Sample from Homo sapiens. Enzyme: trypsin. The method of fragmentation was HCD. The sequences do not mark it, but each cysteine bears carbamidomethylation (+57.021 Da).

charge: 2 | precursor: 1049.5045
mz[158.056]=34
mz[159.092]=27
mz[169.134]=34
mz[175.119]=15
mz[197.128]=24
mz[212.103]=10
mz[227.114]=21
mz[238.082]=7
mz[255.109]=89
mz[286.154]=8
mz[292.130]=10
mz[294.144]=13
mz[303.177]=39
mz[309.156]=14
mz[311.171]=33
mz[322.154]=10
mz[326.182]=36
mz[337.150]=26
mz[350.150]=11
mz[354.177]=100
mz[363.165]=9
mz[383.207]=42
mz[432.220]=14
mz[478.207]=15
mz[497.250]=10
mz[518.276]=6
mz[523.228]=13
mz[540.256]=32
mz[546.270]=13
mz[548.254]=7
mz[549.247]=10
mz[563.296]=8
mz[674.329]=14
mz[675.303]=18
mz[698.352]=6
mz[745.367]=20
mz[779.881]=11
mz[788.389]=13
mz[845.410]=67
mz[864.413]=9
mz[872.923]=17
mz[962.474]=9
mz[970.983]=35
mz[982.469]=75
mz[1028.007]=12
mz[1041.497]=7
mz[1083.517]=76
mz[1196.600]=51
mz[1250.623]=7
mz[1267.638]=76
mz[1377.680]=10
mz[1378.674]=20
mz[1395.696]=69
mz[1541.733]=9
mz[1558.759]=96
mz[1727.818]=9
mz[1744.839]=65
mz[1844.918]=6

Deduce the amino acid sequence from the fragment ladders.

In neutral form, the 2+ precursor at m/z 1049.5045 has a mass of 2096.994 Da.

Here is the y series, read from the C-terminus and starting from water plus a proton (19.018):
y1 175.119: +156.101 = R
y2 303.177: +128.058 = Q
y3 432.220: +129.043 = E
y5 675.303: +243.083 = a gap, perhaps D + Q, or E + N, or G + W
y6 788.389: +113.086 = L/I
y7 845.410: +57.021 = G
y8 982.469: +137.059 = H
y9 1083.517: +101.048 = T
y10 1196.600: +113.083 = L/I
y11 1267.638: +71.038 = A
y12 1395.696: +128.058 = Q
y13 1558.759: +163.063 = Y
y14 1744.839: +186.080 = W
Difference between MH+ and the last y ion: 353.16 = residues not identified by this step

The b ions, taken from the N-terminus, build up from a proton (1.007):
b1 158.056: +157.049 = N with the terminal +43.01
b2 255.109: +97.053 = P
b3 354.177: +99.068 = V
b4 540.256: +186.079 = W

Together the steps give [Carbamyl]-NPVWYQALTHGL{243.083}EQR, with each open stretch written as its mass. I and L are not distinguished.

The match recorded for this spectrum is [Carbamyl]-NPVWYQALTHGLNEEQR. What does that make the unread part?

Gap 243.083 -> NE (243.086)
Total: 2097.003 Da calculated, 2096.994 Da from the precursor.

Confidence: 0.99
Annotation:
175.119: y1
303.177: y2
432.220: y3
675.303: y5
788.389: y6
845.410: y7
982.469: y8
1083.517: y9
1196.600: y10
1267.638: y11
1395.696: y12
698.352: y12++
1558.759: y13
779.881: y13++
1744.839: y14
872.923: y14++
970.983: y16++
158.056: b1
255.109: b2
354.177: b3
540.256: b4
286.154: y2-NH3
1377.680: y12-H2O
1378.674: y12-NH3
1541.733: y13-NH3
1727.818: y14-NH3
864.413: y14-NH3++
962.474: y16-NH3++
238.082: b2-NH3
337.150: b3-NH3
523.228: b4-NH3
227.114: a2
326.182: a3
169.134: internal PV-CO
197.128: internal PV
292.130: internal YQ
322.154: internal WY-CO
350.150: internal WY
363.165: internal YQA
383.207: internal PVW
478.207: internal WYQ
546.270: internal PVWY
549.247: internal WYQA
674.329: internal PVWYQ
745.367: internal PVWYQA
159.092: immonium W